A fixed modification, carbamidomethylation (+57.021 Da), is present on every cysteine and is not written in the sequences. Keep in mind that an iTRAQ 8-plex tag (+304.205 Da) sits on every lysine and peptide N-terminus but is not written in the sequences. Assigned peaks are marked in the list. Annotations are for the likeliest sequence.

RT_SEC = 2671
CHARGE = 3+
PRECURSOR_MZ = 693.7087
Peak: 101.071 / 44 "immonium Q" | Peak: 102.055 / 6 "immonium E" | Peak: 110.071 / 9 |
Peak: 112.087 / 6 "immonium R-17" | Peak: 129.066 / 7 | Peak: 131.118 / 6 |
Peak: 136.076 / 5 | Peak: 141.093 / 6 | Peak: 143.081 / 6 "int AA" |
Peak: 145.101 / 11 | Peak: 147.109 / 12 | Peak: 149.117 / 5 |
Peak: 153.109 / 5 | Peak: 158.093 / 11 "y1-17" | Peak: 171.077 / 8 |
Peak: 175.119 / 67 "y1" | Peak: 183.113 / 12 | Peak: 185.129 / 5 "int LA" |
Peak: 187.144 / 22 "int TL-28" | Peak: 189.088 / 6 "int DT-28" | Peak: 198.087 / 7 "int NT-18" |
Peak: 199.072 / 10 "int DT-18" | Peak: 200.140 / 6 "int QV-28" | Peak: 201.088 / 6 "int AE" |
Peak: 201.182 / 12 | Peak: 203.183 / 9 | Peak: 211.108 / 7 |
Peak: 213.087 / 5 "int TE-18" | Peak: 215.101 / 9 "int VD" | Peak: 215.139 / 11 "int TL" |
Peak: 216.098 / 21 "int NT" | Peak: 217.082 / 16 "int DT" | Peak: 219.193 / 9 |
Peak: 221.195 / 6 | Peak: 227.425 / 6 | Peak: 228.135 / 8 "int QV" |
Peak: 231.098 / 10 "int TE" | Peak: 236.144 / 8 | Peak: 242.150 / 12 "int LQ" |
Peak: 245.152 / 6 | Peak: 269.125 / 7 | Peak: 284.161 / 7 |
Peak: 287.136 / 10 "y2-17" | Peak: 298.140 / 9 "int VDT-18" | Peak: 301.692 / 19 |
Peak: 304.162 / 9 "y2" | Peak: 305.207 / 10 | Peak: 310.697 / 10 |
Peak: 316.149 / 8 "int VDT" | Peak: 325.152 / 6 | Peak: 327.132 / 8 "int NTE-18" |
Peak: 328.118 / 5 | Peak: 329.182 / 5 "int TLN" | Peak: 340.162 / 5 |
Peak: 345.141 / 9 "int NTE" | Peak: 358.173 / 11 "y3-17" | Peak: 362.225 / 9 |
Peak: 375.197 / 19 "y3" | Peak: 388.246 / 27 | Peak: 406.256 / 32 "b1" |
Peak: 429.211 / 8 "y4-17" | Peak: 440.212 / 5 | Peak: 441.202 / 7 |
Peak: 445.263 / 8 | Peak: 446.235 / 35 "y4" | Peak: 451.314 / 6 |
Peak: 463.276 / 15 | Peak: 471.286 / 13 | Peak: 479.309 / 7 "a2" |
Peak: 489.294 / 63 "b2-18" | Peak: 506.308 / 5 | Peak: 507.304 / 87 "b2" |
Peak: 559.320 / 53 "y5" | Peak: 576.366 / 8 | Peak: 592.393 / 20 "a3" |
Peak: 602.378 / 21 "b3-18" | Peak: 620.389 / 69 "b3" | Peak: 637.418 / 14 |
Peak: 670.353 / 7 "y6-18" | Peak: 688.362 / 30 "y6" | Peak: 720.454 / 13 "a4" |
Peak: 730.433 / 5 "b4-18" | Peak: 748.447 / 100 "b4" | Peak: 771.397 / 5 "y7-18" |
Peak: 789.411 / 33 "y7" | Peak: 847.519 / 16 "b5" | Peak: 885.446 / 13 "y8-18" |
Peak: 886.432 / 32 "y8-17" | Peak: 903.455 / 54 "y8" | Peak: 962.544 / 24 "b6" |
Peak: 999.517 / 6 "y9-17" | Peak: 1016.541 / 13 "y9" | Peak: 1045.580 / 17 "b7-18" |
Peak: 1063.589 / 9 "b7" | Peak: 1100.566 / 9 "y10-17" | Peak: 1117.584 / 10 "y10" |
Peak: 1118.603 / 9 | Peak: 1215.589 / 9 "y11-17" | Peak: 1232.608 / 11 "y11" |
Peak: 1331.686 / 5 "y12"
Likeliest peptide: TTLQVDTLNTELAAER
Est. probability: 0.99
Other candidates: none close
Mods: only the fixed ones | Formula: C81[13C]7H151N24[15N]O32 | Calculated mass: 2078.1162 Da | Backbone bonds with an ion: 15 of 15 | Neutral mass: 2078.104 Da

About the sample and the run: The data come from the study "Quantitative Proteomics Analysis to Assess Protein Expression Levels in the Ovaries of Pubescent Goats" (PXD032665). Sample source (organism): Capra hircus. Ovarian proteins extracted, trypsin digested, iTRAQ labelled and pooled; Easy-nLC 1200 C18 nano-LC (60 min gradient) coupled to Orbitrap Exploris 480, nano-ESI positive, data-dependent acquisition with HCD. Sample details: strain: Anhui white goat; material: ovary; itraq mix: prepubertal and pubertal ovaries. Proteins were proteolysed with trypsin.